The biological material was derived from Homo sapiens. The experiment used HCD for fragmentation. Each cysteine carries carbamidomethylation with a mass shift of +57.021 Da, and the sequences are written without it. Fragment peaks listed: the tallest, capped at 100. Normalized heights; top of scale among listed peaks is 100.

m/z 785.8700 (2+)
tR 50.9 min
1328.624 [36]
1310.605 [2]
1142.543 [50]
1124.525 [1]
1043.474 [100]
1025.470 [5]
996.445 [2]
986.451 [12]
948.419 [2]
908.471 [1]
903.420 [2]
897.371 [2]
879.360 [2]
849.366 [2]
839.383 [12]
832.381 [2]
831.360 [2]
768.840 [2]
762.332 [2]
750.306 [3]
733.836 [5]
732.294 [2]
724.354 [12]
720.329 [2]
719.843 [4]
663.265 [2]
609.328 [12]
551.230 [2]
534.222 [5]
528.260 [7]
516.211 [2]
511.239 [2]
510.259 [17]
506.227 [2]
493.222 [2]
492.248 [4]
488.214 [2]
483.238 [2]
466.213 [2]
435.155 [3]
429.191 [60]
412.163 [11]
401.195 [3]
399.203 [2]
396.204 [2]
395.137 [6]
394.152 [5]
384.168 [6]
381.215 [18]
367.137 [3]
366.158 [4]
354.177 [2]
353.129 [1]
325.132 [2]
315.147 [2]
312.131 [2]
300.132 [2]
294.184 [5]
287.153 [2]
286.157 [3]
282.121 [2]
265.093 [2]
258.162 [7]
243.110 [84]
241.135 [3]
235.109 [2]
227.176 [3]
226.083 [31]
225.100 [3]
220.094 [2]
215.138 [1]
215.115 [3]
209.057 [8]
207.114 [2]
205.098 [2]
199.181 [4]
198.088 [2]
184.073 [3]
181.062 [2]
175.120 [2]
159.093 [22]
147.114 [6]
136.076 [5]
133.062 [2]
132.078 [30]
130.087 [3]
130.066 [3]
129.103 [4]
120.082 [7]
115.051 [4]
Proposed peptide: NQWVGFDDVESFK
Reliability: 99%
Could also be: none close
PTMs: none; Chemical formula: C72H99N17O23; Error: +9.8 ppm; Matched intensity: 78%; Backbone bonds with an ion: 11 of 12; Taxon: Homo sapiens
Ion assignments: 120.082 [immonium F], 129.103 [y1-H2O+], 130.087 [y1-NH3+], 147.114 [y1+], 159.093 [immonium W], 205.098 [internal-GF], 207.114 [internal-SF-CO], 215.115 [a2+], 225.100 [b2-H2O+], 226.083 [b2-NH3+], 235.109 [internal-SF], 243.110 [b2+], 258.162 [internal-WV-CO], 286.157 [internal-WV], 287.153 [internal-QW-CO], 294.184 [y2+], 315.147 [internal-QW], 381.215 [y3+], 401.195 [a3+], 412.163 [b3-NH3+], 429.191 [b3+], 435.155 [internal-GFDD], 492.248 [y4-H2O+], 510.259 [y4+], 528.260 [b4+], 609.328 [y5+], 719.843 [y12-H2O++], 720.329 [y12-NH3++], 724.354 [y6+], 839.383 [y7+], 986.451 [y8+], 1025.470 [y9-H2O+], 1043.474 [y9+], 1124.525 [y10-H2O+], 1142.543 [y10+], 1310.605 [y11-H2O+], 1328.624 [y11+]